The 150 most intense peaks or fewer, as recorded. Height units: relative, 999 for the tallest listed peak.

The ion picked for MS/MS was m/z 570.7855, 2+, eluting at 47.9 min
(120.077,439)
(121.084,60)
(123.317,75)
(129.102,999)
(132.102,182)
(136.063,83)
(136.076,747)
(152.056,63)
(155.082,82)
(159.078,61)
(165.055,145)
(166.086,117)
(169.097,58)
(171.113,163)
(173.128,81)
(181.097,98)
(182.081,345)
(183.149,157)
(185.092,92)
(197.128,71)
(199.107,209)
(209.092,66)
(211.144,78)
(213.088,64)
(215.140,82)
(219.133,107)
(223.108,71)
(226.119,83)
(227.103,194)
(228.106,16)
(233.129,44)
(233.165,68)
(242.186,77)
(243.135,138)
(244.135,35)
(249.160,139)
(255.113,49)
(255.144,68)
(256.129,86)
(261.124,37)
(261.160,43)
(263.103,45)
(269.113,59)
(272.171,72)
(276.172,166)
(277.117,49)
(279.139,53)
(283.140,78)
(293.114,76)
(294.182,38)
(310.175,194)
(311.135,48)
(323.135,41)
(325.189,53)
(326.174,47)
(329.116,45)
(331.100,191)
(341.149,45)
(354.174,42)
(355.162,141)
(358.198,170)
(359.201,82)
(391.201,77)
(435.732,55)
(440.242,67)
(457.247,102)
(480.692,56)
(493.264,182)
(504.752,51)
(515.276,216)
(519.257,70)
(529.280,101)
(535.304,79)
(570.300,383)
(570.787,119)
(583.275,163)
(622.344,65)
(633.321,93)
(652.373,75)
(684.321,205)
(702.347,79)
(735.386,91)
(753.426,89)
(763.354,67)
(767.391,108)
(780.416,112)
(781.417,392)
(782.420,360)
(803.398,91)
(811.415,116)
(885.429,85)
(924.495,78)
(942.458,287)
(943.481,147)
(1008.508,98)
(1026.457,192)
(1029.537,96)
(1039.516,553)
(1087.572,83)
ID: TPGAEIDFKY - 99%
Elemental formula: C53H77N11O17
Calculated mass: 1139.5499 Da
Mass error: +5.7 ppm
Bond coverage: 6 of 9
From protein: Transmembrane protein 273 (TMEM273, Q5T292)
Position in protein: 27-36
Order taken from the database: A4-D7
Assigned peaks:
182.081: y1 +Y
310.175: y2 +K
457.247: y3 +F
885.429: y7
942.458: y8 +G
1039.516: y9 +P
199.107: b2 +TP
256.129: b3 +G
684.321: b7
181.097: b2-H2O
171.113: a2
226.119: int PGA
355.162: int PGAE
583.275: int PGAEID
136.076: immonium Y

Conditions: Source organism: Homo sapiens. Experimental condition: strain: C1R.B*35:01; material: B-lymphoblastoid cells; genotype: transfected with HLA-B*35:01; treatment: uninfected; extract: HLA class I peptides immunopurified with W6/32 antibody; fraction: pool 9. No protease step here; the peptides were measured undigested. The spectra were recorded on Q Exactive.